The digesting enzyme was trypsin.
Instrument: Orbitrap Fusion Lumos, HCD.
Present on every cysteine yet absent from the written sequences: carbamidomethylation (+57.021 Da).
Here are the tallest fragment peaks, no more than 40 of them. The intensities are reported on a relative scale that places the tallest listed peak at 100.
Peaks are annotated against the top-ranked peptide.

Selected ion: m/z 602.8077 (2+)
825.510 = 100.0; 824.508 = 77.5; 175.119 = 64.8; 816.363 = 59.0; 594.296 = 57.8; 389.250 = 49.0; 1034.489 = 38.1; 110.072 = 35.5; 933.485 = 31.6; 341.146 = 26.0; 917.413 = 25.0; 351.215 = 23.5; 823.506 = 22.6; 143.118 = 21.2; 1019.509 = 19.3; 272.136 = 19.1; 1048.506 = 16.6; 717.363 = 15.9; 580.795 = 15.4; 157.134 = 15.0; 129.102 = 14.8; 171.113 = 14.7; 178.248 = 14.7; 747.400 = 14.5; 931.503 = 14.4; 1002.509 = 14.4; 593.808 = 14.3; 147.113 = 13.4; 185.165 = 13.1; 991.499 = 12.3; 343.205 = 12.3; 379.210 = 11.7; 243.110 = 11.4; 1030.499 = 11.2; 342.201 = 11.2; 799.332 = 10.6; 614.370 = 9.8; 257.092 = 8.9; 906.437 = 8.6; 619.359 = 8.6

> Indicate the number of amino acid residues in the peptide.
10 residues in total.

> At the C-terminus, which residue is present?
Residue: arginine (R).

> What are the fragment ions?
[(175.12, "y1 +R"), (389.25, "y3 +TI"), (747.40, "y7"), (933.49, "y8 +W"), (1048.51, "y9 +D"), (272.14, "b2 +RD"), (816.36, "b7"), (917.41, "b8 +T"), (1030.50, "b9 +I"), (799.33, "b7-NH3"), (593.81, "precursor-H2O++"), (594.30, "precursor-NH3++")]

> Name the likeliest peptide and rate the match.
1. RDWATADTIR - 99%

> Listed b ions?
b2, b7, b8 and b9.